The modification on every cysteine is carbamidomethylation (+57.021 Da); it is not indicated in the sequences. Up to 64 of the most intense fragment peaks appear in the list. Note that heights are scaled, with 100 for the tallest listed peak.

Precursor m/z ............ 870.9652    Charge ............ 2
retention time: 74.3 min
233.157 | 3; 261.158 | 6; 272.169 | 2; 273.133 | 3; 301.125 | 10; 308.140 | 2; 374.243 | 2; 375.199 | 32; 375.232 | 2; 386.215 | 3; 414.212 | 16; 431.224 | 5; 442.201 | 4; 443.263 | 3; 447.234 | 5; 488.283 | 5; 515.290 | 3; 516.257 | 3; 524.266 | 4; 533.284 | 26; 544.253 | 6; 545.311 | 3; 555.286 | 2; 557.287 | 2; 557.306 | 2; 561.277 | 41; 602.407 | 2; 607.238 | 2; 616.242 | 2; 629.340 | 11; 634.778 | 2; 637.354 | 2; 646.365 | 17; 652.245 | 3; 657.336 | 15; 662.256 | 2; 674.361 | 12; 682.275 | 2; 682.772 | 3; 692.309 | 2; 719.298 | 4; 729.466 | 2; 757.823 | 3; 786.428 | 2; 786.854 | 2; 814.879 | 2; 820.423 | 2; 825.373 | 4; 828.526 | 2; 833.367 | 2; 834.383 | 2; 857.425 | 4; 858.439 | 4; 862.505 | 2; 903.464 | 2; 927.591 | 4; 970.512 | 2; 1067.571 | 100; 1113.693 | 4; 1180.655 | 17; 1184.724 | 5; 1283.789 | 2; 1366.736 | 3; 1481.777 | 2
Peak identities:
1067.571	y(9)
561.277	b(4)
375.199	b(3)
533.284	a(4)
1180.655	y(10)
646.365	a(5)
414.212	internal-LNW
657.336	b(5)-NH3
674.361	b(5)
301.125	internal-NW
544.253	b(4)-NH3
261.158	b(2)
431.224	internal-PLGY
524.266	y(4)
857.425	y(7)
1366.736	y(11)
273.133	internal-NW-CO
637.354	y(5)
970.512	y(8)
First choice: FLNWIPLGYIFETK
Match probability: 99%
Mods: none
Calculated mass: 1739.9287 Da
Precursor mass error: -7.4 ppm
Intensity explained: 72%
Cleavages seen: 8 of 13
Protein match: Exportin-1 (XPO1, O14980)
Protein positions: 232-245
Protein's organism: Homo sapiens

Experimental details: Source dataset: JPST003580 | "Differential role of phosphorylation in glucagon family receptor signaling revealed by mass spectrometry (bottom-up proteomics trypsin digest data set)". Species: Homo sapiens. Conditions of this sample: strain: FreeStyle 293-F; material: cells; treatment: vehicle (DMSO); time: 10 min. Digestion: trypsin.